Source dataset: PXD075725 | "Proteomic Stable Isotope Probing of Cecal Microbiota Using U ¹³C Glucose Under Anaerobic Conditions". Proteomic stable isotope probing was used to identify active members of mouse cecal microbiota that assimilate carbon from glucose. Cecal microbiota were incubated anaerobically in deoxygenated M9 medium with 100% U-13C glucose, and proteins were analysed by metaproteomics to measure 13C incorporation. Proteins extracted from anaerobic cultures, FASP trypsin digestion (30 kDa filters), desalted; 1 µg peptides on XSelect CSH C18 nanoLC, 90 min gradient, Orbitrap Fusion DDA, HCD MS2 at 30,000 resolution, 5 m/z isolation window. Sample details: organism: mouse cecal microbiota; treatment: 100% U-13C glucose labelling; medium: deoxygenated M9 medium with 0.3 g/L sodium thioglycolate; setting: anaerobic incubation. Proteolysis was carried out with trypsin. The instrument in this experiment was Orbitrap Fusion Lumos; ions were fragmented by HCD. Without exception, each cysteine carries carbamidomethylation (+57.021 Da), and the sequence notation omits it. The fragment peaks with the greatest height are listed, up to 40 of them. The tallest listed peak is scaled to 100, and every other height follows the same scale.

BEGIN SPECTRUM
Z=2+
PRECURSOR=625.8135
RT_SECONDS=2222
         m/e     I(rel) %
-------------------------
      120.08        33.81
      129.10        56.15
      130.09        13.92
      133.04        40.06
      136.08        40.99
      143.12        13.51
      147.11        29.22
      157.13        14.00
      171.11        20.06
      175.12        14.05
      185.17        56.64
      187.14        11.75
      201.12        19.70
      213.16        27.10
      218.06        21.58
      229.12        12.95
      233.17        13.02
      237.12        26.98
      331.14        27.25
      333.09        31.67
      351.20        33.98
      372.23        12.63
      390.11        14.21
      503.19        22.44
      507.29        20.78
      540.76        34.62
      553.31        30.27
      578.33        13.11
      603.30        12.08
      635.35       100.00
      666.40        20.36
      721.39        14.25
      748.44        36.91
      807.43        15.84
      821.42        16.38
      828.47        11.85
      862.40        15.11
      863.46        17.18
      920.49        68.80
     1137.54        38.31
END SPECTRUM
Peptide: IGCGDIGAGVGFK
Probability correct: 0.99
Modified residues: only the fixed ones; Theoretical neutral mass: 1249.6125 Da; Mass error: -0.0 ppm; Explained intensity: 67%; Bond coverage: 10 of 12; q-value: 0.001; Order not shown by the fragments: G9-V10, G11-F12
Labelled peaks: y(7) at 635.35; y(10) at 920.49; y(1)-H2O at 129.10; immonium C(cam) at 133.04; y(12) at 1137.54; y(8) at 748.44; y(11)²⁺ at 540.76; y(3) at 351.20; immonium F at 120.08; int(CGD) at 333.09; y(1) at 147.11; b(3) at 331.14; b(5) at 503.19; int(GC) at 218.06; y(5) at 507.29; b(2) at 171.11; int(DI-CO) at 201.12; y(9) at 863.46; int(GCGD) at 390.11; y(1)-NH3 at 130.09; a(2) at 143.12; y(6) at 578.33; int(DI) at 229.12